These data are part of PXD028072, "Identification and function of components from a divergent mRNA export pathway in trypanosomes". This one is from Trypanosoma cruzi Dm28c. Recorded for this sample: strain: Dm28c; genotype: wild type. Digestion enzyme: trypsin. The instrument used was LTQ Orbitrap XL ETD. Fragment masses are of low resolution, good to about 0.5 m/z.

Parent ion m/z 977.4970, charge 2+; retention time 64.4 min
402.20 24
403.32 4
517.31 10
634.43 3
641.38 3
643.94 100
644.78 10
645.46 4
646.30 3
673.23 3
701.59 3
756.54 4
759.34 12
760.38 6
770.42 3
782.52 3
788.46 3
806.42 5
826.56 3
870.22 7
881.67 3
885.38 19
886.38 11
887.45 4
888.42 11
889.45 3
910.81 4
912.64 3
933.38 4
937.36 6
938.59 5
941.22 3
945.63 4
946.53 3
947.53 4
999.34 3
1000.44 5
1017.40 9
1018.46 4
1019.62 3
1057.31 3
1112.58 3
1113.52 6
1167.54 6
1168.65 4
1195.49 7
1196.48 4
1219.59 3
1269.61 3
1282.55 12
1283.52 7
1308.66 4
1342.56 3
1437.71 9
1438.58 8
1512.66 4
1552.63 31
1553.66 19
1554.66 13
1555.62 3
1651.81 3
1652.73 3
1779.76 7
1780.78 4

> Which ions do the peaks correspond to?
- y3 +VQR, 402.20
- y4 +D, 517.31
- y5 +E, 646.30
- y6 +L, 759.34
- y7 +E, 888.42
- y8 +E, 1017.40
- y10 2+ +LR, 643.94
- b8, 937.36
- b10 +EE, 1195.49
- b11 +L, 1308.66
- b12 +E, 1437.71
- b13 +D, 1552.63
- b14 +V, 1651.81
- b15 +Q, 1779.76
- y8-H2O, 999.34
- y8-NH3, 1000.44
- y10-NH3, 1269.61
- a10, 1167.54
- y3 isotope, 403.32
- y6 isotope, 760.38
- y7 isotope, 889.45
- y8 isotope, 1018.46
- b10 isotope, 1196.48
- b12 isotope, 1438.58
- b13 isotope, 1553.66
- b14 isotope, 1652.73
- b15 isotope, 1780.78

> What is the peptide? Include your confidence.
(-17.03)-QQISLDLREELEDVQR
Confidence: very strong, 99%